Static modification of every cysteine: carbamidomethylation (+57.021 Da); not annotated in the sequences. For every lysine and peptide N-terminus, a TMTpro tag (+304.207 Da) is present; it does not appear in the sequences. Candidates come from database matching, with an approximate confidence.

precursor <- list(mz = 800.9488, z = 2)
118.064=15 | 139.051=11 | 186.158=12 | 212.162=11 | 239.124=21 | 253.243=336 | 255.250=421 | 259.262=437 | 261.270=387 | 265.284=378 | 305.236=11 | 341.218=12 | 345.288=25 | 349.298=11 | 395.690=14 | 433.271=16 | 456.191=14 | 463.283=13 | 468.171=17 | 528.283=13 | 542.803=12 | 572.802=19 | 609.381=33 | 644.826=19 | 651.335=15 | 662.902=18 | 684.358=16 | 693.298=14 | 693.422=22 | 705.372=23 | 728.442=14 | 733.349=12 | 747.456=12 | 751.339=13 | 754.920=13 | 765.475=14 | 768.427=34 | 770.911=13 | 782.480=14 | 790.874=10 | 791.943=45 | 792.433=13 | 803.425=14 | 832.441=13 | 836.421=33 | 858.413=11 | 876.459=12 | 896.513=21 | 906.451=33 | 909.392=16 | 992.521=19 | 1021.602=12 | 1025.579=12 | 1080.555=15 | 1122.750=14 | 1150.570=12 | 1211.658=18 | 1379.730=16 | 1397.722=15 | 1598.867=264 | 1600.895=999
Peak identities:
b(2): 463.283
y(3): 609.381
b(4): 705.372
y(5)-H2O: 747.456
y(5): 765.475
precursor-H2O++: 791.943
precursor-NH3++: 792.433
b(5): 836.421
y(6): 896.513
b(7): 992.521
b(9): 1150.570
precursor: 1600.895
Possible identities: {"SANQMGVSAK": "90%"}
Molecular formula: C55[13C]14H119N15[15N]4O21S
Precursor error: -4.3 ppm
Bond coverage: 5 of 9
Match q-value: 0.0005
Taxon: Cricetulus griseus
Order taken from the database: S1-A2, N3-Q4, G6-V7, S8-A9

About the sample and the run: The sample originates from Cricetulus griseus. Sample details: run type: fraction series; strain: CHO-K1 GS; material: cells; extract: tryptic peptides, high pH reversed-phase fraction; fraction: fraction 3. Enzyme: trypsin. The mass spectrometer used for acquisition was timsTOF Pro.